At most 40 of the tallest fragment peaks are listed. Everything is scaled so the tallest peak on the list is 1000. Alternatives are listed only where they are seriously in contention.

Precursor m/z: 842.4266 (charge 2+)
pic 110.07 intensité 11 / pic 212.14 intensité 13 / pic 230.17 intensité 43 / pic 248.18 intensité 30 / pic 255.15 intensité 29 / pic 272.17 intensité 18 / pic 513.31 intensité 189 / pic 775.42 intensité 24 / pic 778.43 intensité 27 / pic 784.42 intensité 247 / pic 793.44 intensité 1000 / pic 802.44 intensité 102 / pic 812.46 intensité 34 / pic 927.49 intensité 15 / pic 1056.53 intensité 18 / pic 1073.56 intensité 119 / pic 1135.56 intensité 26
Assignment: (+229.16)-FGS(+79.97)RDALDLGAPR 0.90
PTMs: a TMT 6/10/11-plex tag on the N-terminus and phosphorylation on S3
Molecular formula: C67[13C]4H116N20[15N]O24P
Calculated monoisotopic mass: 1682.8344 Da
Matched intensity: 74%
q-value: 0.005
Protein match: Cadherin EGF LAG seven-pass G-type receptor 3 (CELSR3, Q9NYQ7)
Location: 3138-3150
Protein's organism: Homo sapiens
Annotated peaks: 230.17 cleaved tag, 255.15 y2-NH3+, 272.17 y2+, 513.31 y5+, 793.44 precursor-H3PO4++, 812.46 y8+, 927.49 y9+, 1073.56 b8-H3PO4+

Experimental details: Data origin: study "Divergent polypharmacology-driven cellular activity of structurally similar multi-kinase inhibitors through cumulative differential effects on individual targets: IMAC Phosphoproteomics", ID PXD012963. organism=Homo sapiens. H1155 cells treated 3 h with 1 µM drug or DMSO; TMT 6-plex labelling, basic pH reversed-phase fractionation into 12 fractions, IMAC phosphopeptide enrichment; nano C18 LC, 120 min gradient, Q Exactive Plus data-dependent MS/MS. Sample details: strain: NCI-H1155; material: cells; health: lung cancer cell line; dose: 1 µM; time: 3 h; extract: IMAC phosphopeptide enrichment; tmt channels: DMSO vehicle, foretinib, cabozantinib (duplicates each). Cleavage enzyme: trypsin.